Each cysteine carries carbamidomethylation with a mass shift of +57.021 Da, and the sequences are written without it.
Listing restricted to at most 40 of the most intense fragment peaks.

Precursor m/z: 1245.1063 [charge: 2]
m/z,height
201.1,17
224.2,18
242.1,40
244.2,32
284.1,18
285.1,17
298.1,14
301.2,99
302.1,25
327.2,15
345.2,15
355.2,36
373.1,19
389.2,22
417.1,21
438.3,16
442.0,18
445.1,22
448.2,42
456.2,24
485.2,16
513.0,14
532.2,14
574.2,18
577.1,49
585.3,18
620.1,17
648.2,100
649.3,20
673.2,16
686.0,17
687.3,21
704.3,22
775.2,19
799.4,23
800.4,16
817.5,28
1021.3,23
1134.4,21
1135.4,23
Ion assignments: 244.2 -> y(2); 373.1 -> y(3); 574.2 -> y(5); 673.2 -> y(6); 301.2 -> b(2); 448.2 -> b(3); 577.1 -> b(4); 648.2 -> b(5); 1021.3 -> b(8); 355.2 -> y(3)-H2O; 620.1 -> a(5); 649.3 -> b(5) iso1
Rank 1: YHFEAPEFPIVSANVDVSNEPK (probable)
Modified residues: none; Molecular formula: C114H165N27O36; Monoisotopic mass: 2488.1911 Da; Matched intensity: 46%; Protein match: Trifunctional nucleotide phosphoesterase protein YfkN (yfkN, O34313); Species: Bacillus subtilis; Measured neutral mass: 2488.198 Da

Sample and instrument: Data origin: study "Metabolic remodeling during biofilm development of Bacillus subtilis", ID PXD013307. The sample material stems from Bacillus subtilis subsp. subtilis NCIB 3610 = ATCC 6051 = DSM 10. Recorded for this sample: strain: NCIB 3610; material: pellicle biofilm cells; time: 32 h. Peptides were generated by digestion with trypsin. Fragmentation type: HCD. Fragment m/z values are accurate only to about 0.5.